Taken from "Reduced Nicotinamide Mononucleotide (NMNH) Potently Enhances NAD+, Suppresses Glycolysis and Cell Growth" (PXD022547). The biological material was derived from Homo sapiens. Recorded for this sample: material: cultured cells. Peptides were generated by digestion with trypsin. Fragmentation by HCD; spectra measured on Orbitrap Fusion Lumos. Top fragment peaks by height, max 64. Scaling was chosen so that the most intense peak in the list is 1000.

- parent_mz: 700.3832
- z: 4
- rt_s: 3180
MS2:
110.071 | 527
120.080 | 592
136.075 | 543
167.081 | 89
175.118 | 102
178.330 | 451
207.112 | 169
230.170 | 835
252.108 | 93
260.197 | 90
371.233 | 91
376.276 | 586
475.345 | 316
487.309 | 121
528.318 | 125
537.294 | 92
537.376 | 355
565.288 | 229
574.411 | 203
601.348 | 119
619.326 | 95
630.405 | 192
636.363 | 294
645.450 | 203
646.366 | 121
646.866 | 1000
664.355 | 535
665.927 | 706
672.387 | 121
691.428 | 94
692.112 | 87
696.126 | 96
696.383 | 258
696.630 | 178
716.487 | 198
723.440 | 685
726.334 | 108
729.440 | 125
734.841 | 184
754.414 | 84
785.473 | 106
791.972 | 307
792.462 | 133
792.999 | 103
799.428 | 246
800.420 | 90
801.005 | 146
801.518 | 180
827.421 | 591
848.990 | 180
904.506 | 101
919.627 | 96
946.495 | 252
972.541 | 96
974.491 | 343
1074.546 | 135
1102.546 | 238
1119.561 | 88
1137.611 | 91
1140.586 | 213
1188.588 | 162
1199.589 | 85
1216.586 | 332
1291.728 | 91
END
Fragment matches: 376.28 y1 +K[TMT6plex] | 475.35 y2 +V | 574.41 y3 +V | 645.45 y4 +A | 716.49 y5 +A | 537.38 y6^2 +K[TMT6plex] | 630.41 y8^2 +AD | 665.93 y9^2 +A | 723.44 y10^2 +D | 791.97 y11^2 +H | 528.32 y11^3 | 848.99 y12^2 +N | 565.29 b5 | 664.36 b6 +V | 827.42 b7 +Y | 974.49 b8 +F | 1102.55 b9 +Q | 1216.59 b10 +N | 734.84 b12^2 +HD | 904.51 y13-NH3^2 | 726.33 b12-NH3^2 | 537.29 a5 | 636.36 a6 | 799.43 a7 | 946.50 a8 | 1074.55 a9 | 1188.59 a10 | 696.13 precursor-NH3^4 | 252.11 internal-NH | 110.07 Imm-H | 120.08 Imm-F | 136.08 Imm-Y | 230.17 cleaved tag | 696.38 precursor-NH3^4 13C | 696.63 precursor-NH3^4 13C2
Candidate sequences: {"RGFGFVYFQNHDAADK[TMT6plex]AAVVK[TMT6plex]": "99%"}
Formula: C124[13C]8H198N32[15N]2O33
Theoretical neutral mass: 2797.5070 Da
Precursor mass error: -1.2 ppm
Share of listed intensity explained: 71%
Backbone bonds with an ion: 15 of 20
Source protein: Heterogeneous nuclear ribonucleoprotein A0 (HNRNPA0, Q13151)
Protein's organism: Homo sapiens
Observed mass: 2797.504 Da
Order not shown by the fragments: R1-F5, A14-D15